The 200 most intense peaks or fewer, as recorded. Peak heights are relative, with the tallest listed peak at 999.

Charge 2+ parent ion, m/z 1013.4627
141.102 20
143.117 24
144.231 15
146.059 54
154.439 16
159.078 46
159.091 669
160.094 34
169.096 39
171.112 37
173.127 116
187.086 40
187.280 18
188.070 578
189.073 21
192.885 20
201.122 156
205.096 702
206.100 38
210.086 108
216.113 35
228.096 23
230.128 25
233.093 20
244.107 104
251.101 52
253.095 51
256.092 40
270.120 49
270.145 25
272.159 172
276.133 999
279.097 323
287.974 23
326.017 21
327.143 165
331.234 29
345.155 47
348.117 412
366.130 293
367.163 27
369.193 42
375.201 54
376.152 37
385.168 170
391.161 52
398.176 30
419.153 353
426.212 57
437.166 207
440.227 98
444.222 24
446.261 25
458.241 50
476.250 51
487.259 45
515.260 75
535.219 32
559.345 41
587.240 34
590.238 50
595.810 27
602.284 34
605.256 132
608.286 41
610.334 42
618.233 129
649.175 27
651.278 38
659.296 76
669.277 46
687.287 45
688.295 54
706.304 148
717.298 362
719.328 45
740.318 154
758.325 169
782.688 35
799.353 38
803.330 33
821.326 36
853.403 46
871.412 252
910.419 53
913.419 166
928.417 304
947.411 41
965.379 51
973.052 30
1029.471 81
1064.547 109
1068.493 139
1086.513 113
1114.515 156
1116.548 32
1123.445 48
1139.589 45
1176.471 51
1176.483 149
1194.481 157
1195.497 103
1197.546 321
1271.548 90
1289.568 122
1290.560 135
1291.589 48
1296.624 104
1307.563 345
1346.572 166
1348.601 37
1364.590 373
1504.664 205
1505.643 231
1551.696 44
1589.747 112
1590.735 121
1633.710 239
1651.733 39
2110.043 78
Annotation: 205.096 = y_1 +W, 276.133 = y_2 +A, 375.201 = y_3 +V, 476.250 = y_4 +T, 1589.747 = y_16, 279.097 = b_2 +YD, 366.130 = b_3 +S, 437.166 = b_4 +A, 605.256 = b_6 +PA, 706.304 = b_7 +T, 821.326 = b_8 +D, 965.379 = b_10 +GS, 1123.445 = b_12 +GT, 1194.481 = b_13 +A, 1307.563 = b_14 +L, 1364.590 = b_15 +G, 1651.733 = b_17 +WT, 187.086 = y_1-H2O, 458.241 = y_4-H2O, 348.117 = b_3-H2O, 419.153 = b_4-H2O, 587.240 = b_6-H2O, 688.295 = b_7-H2O, 803.330 = b_8-H2O, 1176.483 = b_13-H2O, 1289.568 = b_14-H2O, 1346.572 = b_15-H2O, 1633.710 = b_17-H2O, 251.101 = a_2, 141.102 = internal AP-CO, 143.117 = internal LG-CO, 169.096 = internal AP, 171.112 = internal LG, 173.127 = internal TV-CO, 201.122 = internal TV, 216.113 = internal GW-CO, 244.107 = internal GW, 270.145 = internal PAT, 272.159 = internal TVA, 327.143 = internal GWT-H2O, 345.155 = internal GWT, 385.168 = internal PATD, 444.222 = internal GWTV, 159.091 = imm. W, 160.094 = imm. W isotope, 206.100 = y_1 isotope
Shortlist:
#1 YDSAPATDGSGTALGWTVAW 0.99
Chemical formula: C91H128N22O31
Calculated monoisotopic mass: 2024.9116 Da
Error: -0.4 ppm
Share of listed intensity explained: 55%
Cleavages seen: 15 of 19
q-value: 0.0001
From protein: Streptavidin (P22629)
Position in protein: 84-103
Taxon: Streptomyces avidinii
Precursor neutral mass: 2024.911 Da
Order not fixed by the main ion series: Y1-D2, P5-A6, G9-S10, G11-T12

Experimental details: Organism: Homo sapiens. The study develops a BioID proximity-labelling design for endogenous p53 in which a T2A-BirA* module is knocked into the TP53 locus and a base editor converts T2A cleavage into a p53-BirA* fusion, giving isogenic control and bait populations. Endogenous-design samples are compared with forced overexpression of p53-BirA* and parental controls by label-free quantification after doxorubicin treatment, in biological triplicate. HCT116 cells, doxorubicin 1 µM and biotin 50 µM for 24 h, RIPA lysis, streptavidin bead enrichment of biotinylated proteins, on-bead trypsin digestion, label-free LC-MS/MS on Q Exactive (HCD). Sample details: strain: HCT116; material: cells; treatment: doxorubicin and biotin; dose: doxorubicin 1 µM; biotin 50 µM; time: 24 h; medium: McCoy's 5A with dialyzed FBS; extract: streptavidin enrichment of biotinylated proteins. The enzyme used for digestion was trypsin. Instrument | Q Exactive. Peaks come from MaxQuant's processed lists, in which most multiply charged fragments are given as 1+.